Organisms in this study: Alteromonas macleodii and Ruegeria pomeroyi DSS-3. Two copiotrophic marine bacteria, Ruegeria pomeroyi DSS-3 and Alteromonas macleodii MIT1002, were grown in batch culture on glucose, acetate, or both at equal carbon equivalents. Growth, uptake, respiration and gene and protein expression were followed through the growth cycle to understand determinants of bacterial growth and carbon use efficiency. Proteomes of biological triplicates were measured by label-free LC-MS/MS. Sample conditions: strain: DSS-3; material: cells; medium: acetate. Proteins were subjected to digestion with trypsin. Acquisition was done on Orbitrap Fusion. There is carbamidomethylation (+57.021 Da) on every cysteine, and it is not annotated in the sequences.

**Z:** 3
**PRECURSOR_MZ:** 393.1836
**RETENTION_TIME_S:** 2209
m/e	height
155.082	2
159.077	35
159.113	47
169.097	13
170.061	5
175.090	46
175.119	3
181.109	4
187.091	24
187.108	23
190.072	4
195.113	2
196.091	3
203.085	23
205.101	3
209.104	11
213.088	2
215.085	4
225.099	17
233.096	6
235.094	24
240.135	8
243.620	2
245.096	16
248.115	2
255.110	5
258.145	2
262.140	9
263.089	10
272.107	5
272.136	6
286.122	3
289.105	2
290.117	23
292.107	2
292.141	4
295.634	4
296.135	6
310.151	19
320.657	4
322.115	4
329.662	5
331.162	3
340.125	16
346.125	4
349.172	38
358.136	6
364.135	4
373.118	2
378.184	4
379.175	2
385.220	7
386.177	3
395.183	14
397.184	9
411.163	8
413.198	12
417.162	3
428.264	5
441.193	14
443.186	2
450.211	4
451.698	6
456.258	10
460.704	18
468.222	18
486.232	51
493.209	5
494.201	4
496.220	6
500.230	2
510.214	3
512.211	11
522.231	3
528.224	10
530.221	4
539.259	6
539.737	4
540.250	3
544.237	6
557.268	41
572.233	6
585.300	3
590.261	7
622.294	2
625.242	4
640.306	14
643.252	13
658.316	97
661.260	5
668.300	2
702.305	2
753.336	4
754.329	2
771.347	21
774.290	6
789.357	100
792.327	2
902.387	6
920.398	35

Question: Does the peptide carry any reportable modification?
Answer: Negative.

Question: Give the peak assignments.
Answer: 262.140 = y2; 349.172 = y3; 175.090 = y3(2+); 486.232 = y4; 243.620 = y4(2+); 557.268 = y5; 658.316 = y6; 329.662 = y6(2+); 789.357 = y7; 395.183 = y7(2+); 920.398 = y8; 460.704 = y8(2+); 496.220 = y9(2+); 539.737 = y10(2+); 187.108 = b2; 258.145 = b3; 331.162 = y3-H2O; 468.222 = y4-H2O; 539.259 = y5-H2O; 640.306 = y6-H2O; 320.657 = y6-H2O(2+); 771.347 = y7-H2O; 386.177 = y7-H2O(2+); 902.387 = y8-H2O; 451.698 = y8-H2O(2+); 169.097 = b2-H2O; 240.135 = b3-H2O; 159.113 = a2; 159.077 = int(SA); 181.109 = int(AH-CO); 203.085 = int(AM); 205.101 = int(MT-CO); 209.104 = int(AH); 215.085 = int(MT-H2O); 225.099 = int(HS); 233.096 = int(MT); 235.094 = int(MM-CO); 263.089 = int(MM); 272.107 = int(SAM-H2O); 290.117 = int(SAM); 292.141 = int(TAH-H2O); 296.135 = int(AHS); 310.151 = int(TAH); 322.115 = int(HSD-H2O); 340.125 = int(HSD); 346.125 = int(MMT-H2O); 364.135 = int(MMT); 397.184 = int(TAHS); 411.163 = int(AHSD); 441.193 = int(MTAH)

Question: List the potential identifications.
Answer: VSAMMTAHSDK
Match confidence: 99%
Another precursor seems to contribute: DRLAEPDCAK/3 at m/z 392.19, with 272.136 = b2; 378.184 = y3; 385.220 = b3; 456.258 = b4; 493.209 = y4; 585.300 = b5; 590.261 = y5